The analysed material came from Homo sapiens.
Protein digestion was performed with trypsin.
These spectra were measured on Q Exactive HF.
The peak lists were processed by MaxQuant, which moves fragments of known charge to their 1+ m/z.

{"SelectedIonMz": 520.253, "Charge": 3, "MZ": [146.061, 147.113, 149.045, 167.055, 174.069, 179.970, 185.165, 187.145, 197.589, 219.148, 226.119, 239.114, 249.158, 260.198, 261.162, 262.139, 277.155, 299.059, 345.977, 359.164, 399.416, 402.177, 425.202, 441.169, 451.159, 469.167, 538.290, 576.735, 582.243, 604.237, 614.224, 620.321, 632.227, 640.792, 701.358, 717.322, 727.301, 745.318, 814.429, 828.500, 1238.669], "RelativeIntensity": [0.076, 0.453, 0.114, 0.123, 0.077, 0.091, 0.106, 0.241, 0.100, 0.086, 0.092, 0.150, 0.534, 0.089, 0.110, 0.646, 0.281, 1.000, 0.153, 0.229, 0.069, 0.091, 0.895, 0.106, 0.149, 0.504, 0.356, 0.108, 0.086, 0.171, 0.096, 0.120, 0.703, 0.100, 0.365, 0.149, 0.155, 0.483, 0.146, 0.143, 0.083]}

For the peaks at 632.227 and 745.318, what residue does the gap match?
gap=113.091; residue=leucine or isoleucine (L/I); residue mass=113.084

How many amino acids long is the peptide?
Its length is 12 residues.

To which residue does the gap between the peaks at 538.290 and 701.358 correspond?
Observed difference: 163.068. Matching residue: tyrosine (Y). Residue mass: 163.063.

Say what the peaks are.
425.202 y3
632.227 b5
262.139 y2
249.158 int. YL-CO
469.167 b4
745.318 b6
147.113 y1
701.358 y5
538.290 y4
277.155 int. YL
604.237 a5
727.301 b6-H2O
239.114 int. TH
717.322 a6
451.159 b4-H2O
814.429 y6
441.169 a4
614.224 b5-H2O
402.177 int. THY

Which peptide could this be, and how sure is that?
DDTHYLLYIYDK (secure, 99%)

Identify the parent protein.
Exosome complex component 10 (EXOSC10, Q01780), residues 439 to 450.

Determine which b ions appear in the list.
b4, b5 and b6.

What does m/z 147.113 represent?
At m/z 147.113: y1, corresponding to the last residue (K), charge 1+.